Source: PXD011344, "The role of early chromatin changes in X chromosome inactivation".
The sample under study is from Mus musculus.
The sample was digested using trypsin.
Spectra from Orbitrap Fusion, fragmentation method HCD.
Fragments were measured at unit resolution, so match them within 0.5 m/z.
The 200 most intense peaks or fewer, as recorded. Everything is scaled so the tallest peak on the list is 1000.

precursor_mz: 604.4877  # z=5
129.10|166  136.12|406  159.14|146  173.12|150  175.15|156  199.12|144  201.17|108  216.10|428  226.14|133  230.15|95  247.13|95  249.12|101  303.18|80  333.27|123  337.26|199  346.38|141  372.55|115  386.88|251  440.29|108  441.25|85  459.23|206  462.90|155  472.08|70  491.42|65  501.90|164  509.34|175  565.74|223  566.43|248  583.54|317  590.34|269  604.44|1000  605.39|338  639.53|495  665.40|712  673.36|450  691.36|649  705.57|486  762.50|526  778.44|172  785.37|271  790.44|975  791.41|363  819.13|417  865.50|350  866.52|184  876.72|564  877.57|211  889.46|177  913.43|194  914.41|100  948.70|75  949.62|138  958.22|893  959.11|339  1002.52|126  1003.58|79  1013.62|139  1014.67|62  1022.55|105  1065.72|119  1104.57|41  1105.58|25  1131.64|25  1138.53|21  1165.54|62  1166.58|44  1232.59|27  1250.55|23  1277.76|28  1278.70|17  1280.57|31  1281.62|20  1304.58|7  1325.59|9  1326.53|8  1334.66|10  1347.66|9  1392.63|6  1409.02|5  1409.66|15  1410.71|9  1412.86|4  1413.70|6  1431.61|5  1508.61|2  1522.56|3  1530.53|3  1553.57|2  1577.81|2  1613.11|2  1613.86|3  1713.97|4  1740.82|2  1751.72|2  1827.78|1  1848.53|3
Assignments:
m/z 175.15: y1 +R
m/z 303.18: y2 +Q
m/z 440.29: y3 +H
m/z 665.40: y5 +PQ
m/z 333.27: y5^2+
m/z 778.44: y6 +L
m/z 865.50: y7 +S
m/z 1002.52: y8 +H
m/z 501.90: y8^2+
m/z 1165.54: y9 +Y
m/z 583.54: y9^2+
m/z 1409.66: y11 +ED
m/z 705.57: y11^2+
m/z 819.13: y13^2+ +NL
m/z 876.72: y14^2+ +D
m/z 958.22: y15^2+ +Y
m/z 1065.72: y17^2+ +SQ
m/z 459.23: b4
m/z 230.15: b4^2+
m/z 590.34: b5 +M
m/z 691.36: b6 +T
m/z 346.38: b6^2+
m/z 790.44: b7 +V
m/z 889.46: b8 +V
m/z 1104.57: b10 +SQ
m/z 785.37: b20^3+
m/z 673.36: b6-H2O
m/z 386.88: b7-H2O^2+
m/z 1250.55: b11-NH3
m/z 129.10: a1
m/z 136.12: immonium Y
m/z 791.41: b7 isotope
m/z 866.52: y7 isotope
m/z 1003.58: y8 isotope
m/z 1105.58: b10 isotope
m/z 1166.58: y9 isotope
m/z 1410.71: y11 isotope
Proposed sequence: RQSSMTVVSQYDNLEDYHSLPQHQR (prob. 99%)
Modifications: none; Precursor mass error: -0.9 ppm; Backbone bonds with an ion: 17 of 24; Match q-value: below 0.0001; Protein match: Rho GTPase-activating protein 32 (Arhgap32, Q811P8); Location: 2015-2039; Organism: Mus musculus; Measured neutral mass: 3017.402 Da; Order not shown by the fragments: R1-S4, S9-Q10, N13-L14, E15-D16, P21-Q22